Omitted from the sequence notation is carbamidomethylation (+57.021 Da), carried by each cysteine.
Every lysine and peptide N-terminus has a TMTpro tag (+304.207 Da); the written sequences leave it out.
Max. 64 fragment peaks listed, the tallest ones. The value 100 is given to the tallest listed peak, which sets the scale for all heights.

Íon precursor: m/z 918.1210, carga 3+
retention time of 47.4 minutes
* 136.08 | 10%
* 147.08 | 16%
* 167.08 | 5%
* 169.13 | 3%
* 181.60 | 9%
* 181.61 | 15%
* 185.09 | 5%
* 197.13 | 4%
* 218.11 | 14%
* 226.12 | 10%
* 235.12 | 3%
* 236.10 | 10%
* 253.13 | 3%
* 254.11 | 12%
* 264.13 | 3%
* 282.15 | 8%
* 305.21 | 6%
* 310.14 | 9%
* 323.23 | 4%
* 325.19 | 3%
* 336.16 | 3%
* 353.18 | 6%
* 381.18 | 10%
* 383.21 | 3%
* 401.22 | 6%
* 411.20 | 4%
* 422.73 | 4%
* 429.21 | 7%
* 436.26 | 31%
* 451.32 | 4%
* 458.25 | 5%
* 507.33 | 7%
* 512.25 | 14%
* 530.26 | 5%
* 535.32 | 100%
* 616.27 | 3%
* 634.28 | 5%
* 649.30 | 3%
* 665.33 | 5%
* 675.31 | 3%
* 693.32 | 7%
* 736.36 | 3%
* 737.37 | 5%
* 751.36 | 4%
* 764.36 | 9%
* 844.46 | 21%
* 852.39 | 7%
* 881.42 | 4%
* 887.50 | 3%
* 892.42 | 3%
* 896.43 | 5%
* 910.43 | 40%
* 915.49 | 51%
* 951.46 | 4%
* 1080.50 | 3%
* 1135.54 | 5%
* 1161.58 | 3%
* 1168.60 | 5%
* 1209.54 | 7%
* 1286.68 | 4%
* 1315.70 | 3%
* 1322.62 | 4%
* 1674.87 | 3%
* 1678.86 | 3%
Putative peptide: MVPPDAPSSVSTGSPQPPSFTYAQ [0.90]
Molecular formula: C116[13C]7H187N27[15N]2O40S; Calculated monoisotopic mass: 2751.3386 Da; Precursor error: +0.9 ppm; Intensity explained: 67%; Cleavages seen: 9 of 23; From protein: Zyxin (Zyx, Q62523); Position in protein: 287-310; Species: Mus musculus; Neutral mass: 2751.341 Da; Residues the ladder does not order: P3-D5, P7-S14, P15-Q16, P17-T21
What each peak is:
m/z 136.08: immonium Y
m/z 147.08: y1
m/z 167.08: internal PS-H2O
m/z 169.13: internal VP-CO
m/z 185.09: internal PS
m/z 197.13: internal VP
m/z 218.11: y2
m/z 226.12: internal PQ
m/z 264.13: internal PPS-H2O
m/z 282.15: internal PPS
m/z 305.21: cleaved tag
m/z 310.14: internal PPD
m/z 336.16: internal SFT
m/z 381.18: y3
m/z 429.21: internal PPSF
m/z 436.26: b1
m/z 507.33: a2
m/z 530.26: internal PPSFT
m/z 535.32: b2
m/z 693.32: internal PPSFTY
m/z 844.46: b5
m/z 887.50: a6
m/z 892.42: y8-H2O
m/z 910.43: y8
m/z 915.49: b6
m/z 1135.54: y10
m/z 1168.60: b9-H2O

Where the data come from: organism=Mus musculus. Sample details: multiplex: pooled TMTpro-16plex channels of mixed experimental conditions. The proteins had been digested by trypsin. Instrument: Orbitrap Eclipse; fragmentation: HCD.